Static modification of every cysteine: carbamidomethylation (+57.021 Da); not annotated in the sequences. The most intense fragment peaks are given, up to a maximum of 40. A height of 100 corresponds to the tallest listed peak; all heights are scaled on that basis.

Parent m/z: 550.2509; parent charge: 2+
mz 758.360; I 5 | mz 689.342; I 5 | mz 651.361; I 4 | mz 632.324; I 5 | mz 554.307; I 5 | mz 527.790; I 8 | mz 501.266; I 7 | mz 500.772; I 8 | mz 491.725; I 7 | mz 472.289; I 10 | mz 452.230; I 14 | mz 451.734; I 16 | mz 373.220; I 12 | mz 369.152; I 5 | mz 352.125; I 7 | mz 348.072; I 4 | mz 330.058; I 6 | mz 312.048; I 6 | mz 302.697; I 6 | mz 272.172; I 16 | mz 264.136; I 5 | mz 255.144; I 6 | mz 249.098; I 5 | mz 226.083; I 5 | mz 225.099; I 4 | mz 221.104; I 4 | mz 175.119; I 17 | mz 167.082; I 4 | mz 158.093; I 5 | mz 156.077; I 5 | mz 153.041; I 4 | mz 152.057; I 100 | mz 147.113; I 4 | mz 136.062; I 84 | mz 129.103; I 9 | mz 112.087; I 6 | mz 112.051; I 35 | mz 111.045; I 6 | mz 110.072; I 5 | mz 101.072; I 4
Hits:
1. (pyro)-QHT(ph)PVAANAK [45%]
2. PSS(ph)PPPPGGAR [25%]
More than one peptide fits the precursor and some of the fragments.
Peaks accounted for, assuming the first:
mz 758.360; I 5; assignment n/a | mz 689.342; I 5; assignment n/a | mz 651.361; I 4; assignment n/a | mz 632.324; I 5; assignment n/a | mz 554.307; I 5; assignment n/a | mz 527.790; I 8; assignment n/a | mz 501.266; I 7; assignment precursor-H3PO4^2+ | mz 500.772; I 8; assignment n/a | mz 491.725; I 7; assignment n/a | mz 472.289; I 10; assignment n/a | mz 452.230; I 14; assignment n/a | mz 451.734; I 16; assignment n/a | mz 373.220; I 12; assignment n/a | mz 369.152; I 5; assignment n/a | mz 352.125; I 7; assignment n/a | mz 348.072; I 4; assignment n/a | mz 330.058; I 6; assignment n/a | mz 312.048; I 6; assignment n/a | mz 302.697; I 6; assignment n/a | mz 272.172; I 16; assignment n/a | mz 264.136; I 5; assignment n/a | mz 255.144; I 6; assignment n/a | mz 249.098; I 5; assignment b2 | mz 226.083; I 5; assignment n/a | mz 225.099; I 4; assignment n/a | mz 221.104; I 4; assignment a2 | mz 175.119; I 17; assignment n/a | mz 167.082; I 4; assignment n/a | mz 158.093; I 5; assignment n/a | mz 156.077; I 5; assignment n/a | mz 153.041; I 4; assignment n/a | mz 152.057; I 100; assignment n/a | mz 147.113; I 4; assignment y1 | mz 136.062; I 84; assignment n/a | mz 129.103; I 9; assignment y1-H2O | mz 112.087; I 6; assignment n/a | mz 112.051; I 35; assignment n/a | mz 111.045; I 6; assignment n/a | mz 110.072; I 5; assignment imm H | mz 101.072; I 4; assignment imm Q

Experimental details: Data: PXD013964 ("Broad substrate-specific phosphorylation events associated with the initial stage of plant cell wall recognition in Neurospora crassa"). The sample was taken from Neurospora crassa. Conditions of this sample: strain: FGSC 2489; genotype: wild type; medium: Vogel's salts, pre-grown on 2% sucrose; treatment: cellobiose; dose: 0.5%; time: 2 minute; extract: IMAC phosphopeptide enrichment. For digestion, trypsin was used. Mass spectrometer: Q Exactive.